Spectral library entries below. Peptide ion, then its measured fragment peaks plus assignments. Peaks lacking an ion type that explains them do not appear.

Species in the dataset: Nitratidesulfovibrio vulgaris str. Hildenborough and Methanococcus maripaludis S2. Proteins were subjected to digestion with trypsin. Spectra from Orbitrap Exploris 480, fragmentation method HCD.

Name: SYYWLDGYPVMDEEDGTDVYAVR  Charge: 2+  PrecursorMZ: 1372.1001
136.08 30 immonium Y
159.09 17 immonium W
175.12 17 y1
251.10 17 b2
322.15 10 internal YW-CO
345.22 14 y3
350.15 18 internal YW
414.17 42 b3
508.29 14 y4
578.26 11 internal YWLD
600.25 22 b4
713.33 13 b5
867.37 10 b7-H2O
880.46 33 y8
885.38 12 b7
995.48 11 y9
1048.44 14 b8
1124.52 10 y10
1253.57 16 y11
1368.60 16 y12
1499.65 19 y13
1695.76 100 y15
Est. probability: 99%